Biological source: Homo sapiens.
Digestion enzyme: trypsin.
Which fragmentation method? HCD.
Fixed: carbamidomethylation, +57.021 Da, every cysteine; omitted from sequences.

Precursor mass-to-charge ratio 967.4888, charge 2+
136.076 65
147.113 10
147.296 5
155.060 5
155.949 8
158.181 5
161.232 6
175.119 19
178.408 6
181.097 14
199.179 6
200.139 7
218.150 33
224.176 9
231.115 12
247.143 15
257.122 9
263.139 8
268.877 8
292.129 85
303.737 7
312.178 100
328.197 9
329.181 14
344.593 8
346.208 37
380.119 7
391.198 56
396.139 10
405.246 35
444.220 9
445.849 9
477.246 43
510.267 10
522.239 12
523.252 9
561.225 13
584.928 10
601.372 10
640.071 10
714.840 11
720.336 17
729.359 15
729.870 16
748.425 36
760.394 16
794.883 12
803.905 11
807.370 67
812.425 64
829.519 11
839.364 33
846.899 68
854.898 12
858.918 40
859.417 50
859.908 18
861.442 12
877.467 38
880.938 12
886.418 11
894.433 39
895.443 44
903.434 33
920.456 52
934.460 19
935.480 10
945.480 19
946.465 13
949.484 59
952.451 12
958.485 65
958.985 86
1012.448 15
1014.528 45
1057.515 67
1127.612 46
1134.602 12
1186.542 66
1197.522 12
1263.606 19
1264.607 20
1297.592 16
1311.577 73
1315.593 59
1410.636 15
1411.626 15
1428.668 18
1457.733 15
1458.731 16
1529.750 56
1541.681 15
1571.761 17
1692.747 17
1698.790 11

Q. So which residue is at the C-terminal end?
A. That is lysine (K).

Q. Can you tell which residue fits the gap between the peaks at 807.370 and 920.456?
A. The difference is 113.086, which corresponds to leucine or isoleucine (L/I), residue mass 113.084.

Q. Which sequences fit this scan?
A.
  KLYTLEEHLSNEMQAK | firm, 99%

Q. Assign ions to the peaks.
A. 147.113 -> y1, 218.150 -> y2, 346.208 -> y3, 477.246 -> y4, 720.336 -> y6, 807.370 -> y7, 920.456 -> y8, 1057.515 -> y9, 1186.542 -> y10, 1315.593 -> y11, 1428.668 -> y12, 714.840 -> y12²⁺, 1529.750 -> y13, 846.899 -> y14²⁺, 903.434 -> y15²⁺, 405.246 -> b3, 748.425 -> b6, 877.467 -> b7, 1014.528 -> b8, 1127.612 -> b9, 1457.733 -> b12, 729.359 -> b12²⁺, 794.883 -> b13²⁺, 858.918 -> b14²⁺, 894.433 -> b15²⁺, 200.139 -> y2-H2O, 328.197 -> y3-H2O, 329.181 -> y3-NH3, 1297.592 -> y11-H2O, 1411.626 -> y12-NH3, 224.176 -> b2-H2O, 601.372 -> b5-H2O, 1571.761 -> b13-NH3, 1698.790 -> b14-H2O, 958.485 -> precursor-H2O²⁺, 958.985 -> precursor-NH3²⁺, 136.076 -> immonium Y, 859.417 -> b14²⁺+i, 1458.731 -> b12+i
Looks chimeric with: YQVMVNGQSSYTFDHR/2 at m/z 966.44, with 175.119 -> y1, 292.129 -> b2, 312.178 -> y2, 391.198 -> b3, 522.239 -> b4, 1012.448 -> y8, 1197.522 -> y10, 1311.577 -> y11, 1410.636 -> y12, 1541.681 -> y13